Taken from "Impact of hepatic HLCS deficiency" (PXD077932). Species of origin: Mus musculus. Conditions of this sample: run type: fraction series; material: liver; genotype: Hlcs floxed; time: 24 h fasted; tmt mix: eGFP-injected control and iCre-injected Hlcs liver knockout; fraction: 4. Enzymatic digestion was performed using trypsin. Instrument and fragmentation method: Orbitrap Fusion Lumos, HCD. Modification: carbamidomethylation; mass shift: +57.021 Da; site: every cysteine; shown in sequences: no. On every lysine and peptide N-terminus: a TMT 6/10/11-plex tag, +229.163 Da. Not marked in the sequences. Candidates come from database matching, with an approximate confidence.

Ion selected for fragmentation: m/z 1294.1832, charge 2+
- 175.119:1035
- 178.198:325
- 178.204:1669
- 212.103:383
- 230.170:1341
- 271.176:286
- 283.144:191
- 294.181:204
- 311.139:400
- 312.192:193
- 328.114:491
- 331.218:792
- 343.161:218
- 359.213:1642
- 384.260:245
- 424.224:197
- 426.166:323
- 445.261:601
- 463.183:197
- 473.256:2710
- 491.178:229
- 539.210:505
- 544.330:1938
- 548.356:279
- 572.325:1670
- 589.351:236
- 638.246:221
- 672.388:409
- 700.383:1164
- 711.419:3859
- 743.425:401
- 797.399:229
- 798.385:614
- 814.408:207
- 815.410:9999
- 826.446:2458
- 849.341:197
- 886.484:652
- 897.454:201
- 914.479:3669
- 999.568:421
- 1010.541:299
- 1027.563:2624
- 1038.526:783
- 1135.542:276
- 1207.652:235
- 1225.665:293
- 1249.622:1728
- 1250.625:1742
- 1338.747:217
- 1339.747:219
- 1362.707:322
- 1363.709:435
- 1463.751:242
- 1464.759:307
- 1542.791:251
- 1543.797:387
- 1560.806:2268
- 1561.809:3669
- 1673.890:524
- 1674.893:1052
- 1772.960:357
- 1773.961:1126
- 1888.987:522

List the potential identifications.
ENVQDVLPTLPNPDDYFLLR (0.99)

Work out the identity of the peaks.
815.410 (b5+) | 711.419 (y5+) | 914.479 (b6+) | 1561.809 (y13+ iso1) | 473.256 (b2+) | 1027.563 (b7+) | 826.446 (y6+) | 1560.806 (y13+) | 544.330 (a3+) | 1250.625 (y10+ iso1) | 1249.622 (y10+) | 572.325 (b3+) | 359.213 (b1+) | 230.170 (intact tag) | 700.383 (b4+) | 1674.893 (y14+ iso1) | 175.119 (y1+) | 331.218 (a1+) | 1038.526 (y8+) | 886.484 (a6+) | 798.385 (b5-NH3+) | 445.261 (a2+) | 1673.890 (y14+) | 539.210 (int. PNPDD) | 328.114 (int. PDD) | 1363.709 (y11+ iso1) | 999.568 (a7+) | 672.388 (a4+) | 311.139 (int. YF) | 1543.797 (y13-H2O+ iso1) | 212.103 (int. PN) | 1772.960 (y15+) | 426.166 (int. DYF) | 1362.707 (y11+) | 1464.759 (y12+ iso1) | 1010.541 (b7-NH3+) | 1225.665 (b9+) | 271.176 (y2-NH3+) | 548.356 (y4+) | 1135.542 (y9-NH3+) | 1542.791 (y13-H2O+) | 384.260 (y3-NH3+) | 1463.751 (y12+) | 1207.652 (b9-H2O+) | 491.178 (int. PDDY) | 797.399 (b5-H2O+) | 638.246 (int. PDDYF) | 1339.747 (b10+ iso1) | 343.161 (int. VQD) | 1338.747 (b10+) | 294.181 (int. LPT-H2O) | 897.454 (b6-NH3+) | 424.224 (int. YFL) | 312.192 (int. LPT) | 283.144 (int. YF-CO)